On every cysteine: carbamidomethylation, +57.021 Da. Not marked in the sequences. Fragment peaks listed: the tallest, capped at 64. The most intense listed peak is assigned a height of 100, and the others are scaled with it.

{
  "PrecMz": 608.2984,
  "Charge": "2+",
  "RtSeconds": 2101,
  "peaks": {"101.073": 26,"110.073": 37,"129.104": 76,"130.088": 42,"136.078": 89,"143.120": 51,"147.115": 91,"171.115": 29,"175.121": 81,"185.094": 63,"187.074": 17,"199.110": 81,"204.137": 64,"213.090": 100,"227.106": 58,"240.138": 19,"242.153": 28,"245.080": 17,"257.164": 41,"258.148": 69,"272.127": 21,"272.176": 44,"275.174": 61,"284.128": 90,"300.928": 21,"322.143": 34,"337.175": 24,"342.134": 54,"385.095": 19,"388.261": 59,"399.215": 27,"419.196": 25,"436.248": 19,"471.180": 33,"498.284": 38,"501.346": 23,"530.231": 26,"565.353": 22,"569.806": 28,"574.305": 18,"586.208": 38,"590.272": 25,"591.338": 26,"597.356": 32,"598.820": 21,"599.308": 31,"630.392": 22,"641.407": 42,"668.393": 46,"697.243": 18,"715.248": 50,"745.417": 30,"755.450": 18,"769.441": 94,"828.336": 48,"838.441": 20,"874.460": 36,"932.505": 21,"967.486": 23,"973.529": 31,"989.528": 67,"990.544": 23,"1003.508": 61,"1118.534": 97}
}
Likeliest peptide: PDEEDEIIQK 0.99
Monoisotopic mass: 1214.5667 Da
Explained intensity: 42%
Protein's organism: Carnobacterium maltaromaticum
Measured neutral mass: 1214.582 Da
Residues the ladder does not order: none
Explained peaks: 213.090 b2; 1118.534 y9; 147.115 y1; 129.104 y1-H2O; 258.148 y2-NH3; 185.094 a2; 1003.508 y8; 275.174 y2; 388.261 y3; 342.134 b3; 715.248 b6; 828.336 b7; 130.088 y1-NH3; 257.164 y2-H2O; 586.208 b5; 874.460 y7; 471.180 b4; 745.417 y6; 101.073 imm. Q; 501.346 y4; 630.392 y5; 697.243 b6-H2O

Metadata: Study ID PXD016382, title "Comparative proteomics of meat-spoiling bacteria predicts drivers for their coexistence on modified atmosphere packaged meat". Experimental condition: material: bacterial cells; medium: meat simulation medium; time: exponential growth phase. Proteolytic enzyme: trypsin. Fragmentation: HCD; instrument: Q Exactive HF-X.